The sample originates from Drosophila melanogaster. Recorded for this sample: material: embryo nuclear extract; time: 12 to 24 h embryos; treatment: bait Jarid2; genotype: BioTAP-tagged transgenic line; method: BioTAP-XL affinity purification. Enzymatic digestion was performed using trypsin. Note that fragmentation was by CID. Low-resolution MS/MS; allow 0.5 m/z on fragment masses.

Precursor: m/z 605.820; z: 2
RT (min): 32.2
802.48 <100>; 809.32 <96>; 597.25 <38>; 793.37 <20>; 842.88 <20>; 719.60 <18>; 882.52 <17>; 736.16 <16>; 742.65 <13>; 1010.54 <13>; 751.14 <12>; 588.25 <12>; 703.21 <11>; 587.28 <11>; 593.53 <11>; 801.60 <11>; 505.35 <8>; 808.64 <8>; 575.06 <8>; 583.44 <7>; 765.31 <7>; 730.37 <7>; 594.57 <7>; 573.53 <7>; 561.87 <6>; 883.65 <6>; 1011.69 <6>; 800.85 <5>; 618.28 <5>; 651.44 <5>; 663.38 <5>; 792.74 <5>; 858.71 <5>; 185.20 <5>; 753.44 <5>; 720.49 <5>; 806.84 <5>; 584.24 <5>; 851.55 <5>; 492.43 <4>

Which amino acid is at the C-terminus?
Residue: lysine (K).

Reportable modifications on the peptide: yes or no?
No, nothing to report.

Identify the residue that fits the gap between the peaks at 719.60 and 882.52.
The gap equals 162.92 and corresponds to tyrosine (Y), which has a residue mass of 163.06.

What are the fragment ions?
y4	505.35
y5	618.28
y6	719.60
y7	882.52
y9	1010.54
b5	492.43
b6	593.53
precursor-H2O++	597.25
y6 13C	720.49
y7 13C	883.65
y9 13C	1011.69

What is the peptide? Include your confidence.
#1 LSGAYTLEQTK, probability 99%